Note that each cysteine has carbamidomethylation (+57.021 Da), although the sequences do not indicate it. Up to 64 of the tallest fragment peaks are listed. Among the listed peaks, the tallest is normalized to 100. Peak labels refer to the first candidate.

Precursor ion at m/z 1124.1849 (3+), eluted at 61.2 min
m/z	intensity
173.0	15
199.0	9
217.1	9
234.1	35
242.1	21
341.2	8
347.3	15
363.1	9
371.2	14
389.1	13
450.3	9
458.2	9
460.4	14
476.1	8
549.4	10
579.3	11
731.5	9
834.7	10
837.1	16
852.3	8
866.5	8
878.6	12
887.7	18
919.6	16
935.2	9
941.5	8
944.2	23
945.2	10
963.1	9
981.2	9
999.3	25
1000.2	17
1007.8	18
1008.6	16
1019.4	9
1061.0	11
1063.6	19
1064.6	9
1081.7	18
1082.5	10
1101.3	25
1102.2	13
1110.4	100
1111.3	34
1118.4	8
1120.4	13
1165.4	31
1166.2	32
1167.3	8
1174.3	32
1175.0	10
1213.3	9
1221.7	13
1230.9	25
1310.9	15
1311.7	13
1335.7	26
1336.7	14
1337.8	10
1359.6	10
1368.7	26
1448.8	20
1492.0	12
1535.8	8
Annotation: 234.1 y2; 347.3 y3; 460.4 y4; 731.5 y7; 919.6 y9; 1063.6 y11; 1221.7 y13; 1335.7 y15; 1448.8 y16; 1535.8 y17; 837.1 y18 2+; 887.7 y19 2+; 944.2 y20 2+; 1081.7 y22 2+; 1110.4 y23 2+; 1174.3 y24 2+; 1230.9 y25 2+; 1310.9 y26 2+; 1492.0 y29 2+; 173.0 b1; 389.1 b3; 476.1 b4; 217.1 y2-NH3; 878.6 y19-H2O 2+; 935.2 y20-H2O 2+; 1101.3 y23-H2O 2+; 242.1 b2-H2O; 371.2 b3-H2O; 458.2 b4-H2O; 1118.4 parent-H2O 3+; 1064.6 y11 13C; 1336.7 y15 13C
Top hit: [+43.0058]-ESESCDCLQGFQLTHSLGGGTGSGMGTLLISK
Match confidence: fair

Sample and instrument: The sample was prepared from Mus musculus. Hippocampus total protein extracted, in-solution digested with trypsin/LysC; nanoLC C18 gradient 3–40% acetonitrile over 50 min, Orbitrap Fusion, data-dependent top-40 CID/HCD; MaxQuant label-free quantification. enzyme=trypsin. Measured on Orbitrap Fusion ETD (HCD). Fragment m/z values are accurate only to about 0.5.